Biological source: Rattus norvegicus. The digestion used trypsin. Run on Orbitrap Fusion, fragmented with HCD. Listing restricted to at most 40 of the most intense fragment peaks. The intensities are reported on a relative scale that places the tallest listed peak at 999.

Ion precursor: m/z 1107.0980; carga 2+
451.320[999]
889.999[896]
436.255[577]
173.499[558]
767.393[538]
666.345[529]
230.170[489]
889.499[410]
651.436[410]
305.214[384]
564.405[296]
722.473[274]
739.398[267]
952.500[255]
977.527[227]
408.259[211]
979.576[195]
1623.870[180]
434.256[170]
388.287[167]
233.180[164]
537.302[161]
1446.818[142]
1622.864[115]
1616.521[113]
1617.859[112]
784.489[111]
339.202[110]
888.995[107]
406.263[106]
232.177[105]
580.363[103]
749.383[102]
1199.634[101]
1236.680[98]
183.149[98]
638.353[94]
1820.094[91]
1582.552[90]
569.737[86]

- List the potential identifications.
  [TMTpro]-MTETPIQEEQASIK[TMTpro]
Probability correct: 0.99
Also possible: nothing close

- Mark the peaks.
  451.320 = y_1, 564.405 = y_2, 651.436 = y_3, 722.473 = y_4, 979.576 = y_6, 1236.680 = y_8, 1446.818 = y_10, 436.255 = b_1, 537.302 = b_2, 666.345 = b_3, 767.393 = b_4, 977.527 = b_6, 749.383 = b_4-H2O, 408.259 = a_1, 638.353 = a_3, 739.398 = a_4, 339.202 = internal PIQ, 305.214 = cleaved tag

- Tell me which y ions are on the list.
  y1, y2, y3, y4, y6, y8 and y10.

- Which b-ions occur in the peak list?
  b1, b2, b3, b4 and b6.

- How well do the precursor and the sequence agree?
  A theoretical m/z of 1107.1026 puts the error at -4.1 ppm.

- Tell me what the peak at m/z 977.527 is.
  It is b_6 at m/z 977.527: the first 6 residues (MTETPI), charge 1+.